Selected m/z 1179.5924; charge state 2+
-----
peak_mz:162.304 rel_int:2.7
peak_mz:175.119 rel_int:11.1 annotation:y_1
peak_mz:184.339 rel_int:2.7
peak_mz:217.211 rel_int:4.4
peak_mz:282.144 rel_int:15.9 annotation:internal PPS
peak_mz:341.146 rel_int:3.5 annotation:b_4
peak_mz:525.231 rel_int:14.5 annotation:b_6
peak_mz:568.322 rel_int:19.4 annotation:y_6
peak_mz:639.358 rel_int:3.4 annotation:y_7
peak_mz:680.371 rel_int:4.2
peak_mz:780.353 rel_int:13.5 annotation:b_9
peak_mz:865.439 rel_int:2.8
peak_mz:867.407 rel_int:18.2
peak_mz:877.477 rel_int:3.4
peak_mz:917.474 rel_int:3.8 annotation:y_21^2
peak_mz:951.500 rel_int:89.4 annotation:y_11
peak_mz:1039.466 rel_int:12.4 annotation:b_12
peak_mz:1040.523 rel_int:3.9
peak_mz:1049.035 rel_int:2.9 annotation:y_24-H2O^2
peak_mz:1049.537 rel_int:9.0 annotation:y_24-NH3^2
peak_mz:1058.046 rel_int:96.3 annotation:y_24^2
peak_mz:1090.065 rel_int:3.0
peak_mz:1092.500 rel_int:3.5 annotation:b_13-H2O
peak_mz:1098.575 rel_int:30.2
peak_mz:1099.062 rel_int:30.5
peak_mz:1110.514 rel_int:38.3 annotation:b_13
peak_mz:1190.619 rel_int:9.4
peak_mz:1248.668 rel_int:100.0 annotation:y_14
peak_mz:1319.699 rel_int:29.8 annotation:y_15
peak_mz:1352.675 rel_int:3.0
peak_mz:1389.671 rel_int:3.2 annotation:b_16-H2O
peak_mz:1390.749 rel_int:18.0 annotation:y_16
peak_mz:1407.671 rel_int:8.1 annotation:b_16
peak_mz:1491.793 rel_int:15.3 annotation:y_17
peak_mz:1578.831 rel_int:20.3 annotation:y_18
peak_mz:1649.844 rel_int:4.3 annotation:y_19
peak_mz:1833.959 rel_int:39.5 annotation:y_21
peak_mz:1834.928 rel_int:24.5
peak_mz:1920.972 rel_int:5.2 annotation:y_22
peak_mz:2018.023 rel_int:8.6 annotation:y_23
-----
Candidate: AGDPPSPSASTAAPTVPSGAAPAGPAR (99%)
Elemental formula: C100H160N30O36
Calculated mass: 2357.1612 Da
Precursor error: +3.9 ppm
Cleavages seen: 14 of 26
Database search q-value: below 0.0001
Protein match: Phosphatidylinositol phosphate synthase (FRAAL2132, Q0RNV5)
Residues: 201-227
Protein's organism: Frankia alni
Stretches of unproven order: A1-D3, P7-S8, P14-V16, P17-A20, P22-A26

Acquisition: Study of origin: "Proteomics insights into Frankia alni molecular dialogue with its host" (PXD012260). Sample species: Frankia alni ACN14a. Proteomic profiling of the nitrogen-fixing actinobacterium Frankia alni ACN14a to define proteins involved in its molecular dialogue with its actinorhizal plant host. The sample was digested using trypsin. Instrument = Q Exactive.